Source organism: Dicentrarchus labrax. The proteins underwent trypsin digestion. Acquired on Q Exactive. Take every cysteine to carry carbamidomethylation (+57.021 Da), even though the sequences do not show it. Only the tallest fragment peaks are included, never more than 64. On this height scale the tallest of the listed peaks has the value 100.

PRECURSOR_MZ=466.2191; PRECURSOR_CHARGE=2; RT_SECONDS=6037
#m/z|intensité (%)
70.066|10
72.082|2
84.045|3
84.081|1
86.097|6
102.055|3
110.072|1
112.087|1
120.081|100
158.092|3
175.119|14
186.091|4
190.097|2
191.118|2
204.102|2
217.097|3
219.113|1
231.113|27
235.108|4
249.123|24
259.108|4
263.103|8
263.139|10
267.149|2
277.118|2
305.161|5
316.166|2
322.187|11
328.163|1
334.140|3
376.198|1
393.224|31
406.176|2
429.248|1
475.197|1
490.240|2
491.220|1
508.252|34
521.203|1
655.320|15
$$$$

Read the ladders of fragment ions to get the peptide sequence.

Since the precursor at m/z 466.2191 has charge 2+, its neutral mass is 930.424 Da.

y ions read from the C-terminal end; the starting point is water plus a proton (19.018):
y1 175.119: +156.101 = R
y2 322.187: +147.068 = F
y3 393.224: +71.037 = A
y4 508.252: +115.028 = D
y5 655.320: +147.068 = F
Delta (MH+ - last y): 276.11 = maybe E + F; order not shown

What the steps support is (276.11 Da)FDAFR; they leave the rest open.

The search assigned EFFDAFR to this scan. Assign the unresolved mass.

EF weighs 276.111, for the gap of 276.11.
Peptide mass: 930.424 Da (calculated).

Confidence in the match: confident, 99%
Fragment assignments:
| m/z | ion |
|---|---|
| 120.081 | imm. F |
| 508.252 | y4 |
| 393.224 | y3 |
| 249.123 | a2 |
| 655.320 | y5 |
| 175.119 | y1 |
| 322.187 | y2 |
| 263.103 | internal FD |
| 305.161 | y2-NH3 |
| 235.108 | internal FD-CO |
| 259.108 | b2-H2O |
| 102.055 | a1 |
| 84.045 | imm. E-H2O |
| 158.092 | y1-NH3 |
| 334.140 | internal FDA |
| 490.240 | y4-H2O |
| 277.118 | b2 |
| 191.118 | internal AF-CO |
| 406.176 | b3-H2O |
| 491.220 | y4-NH3 |
| 328.163 | y5++ |
| 376.198 | y3-NH3 |
| 219.113 | internal AF |
| 521.203 | b4-H2O |
| 112.087 | imm. R-NH3 |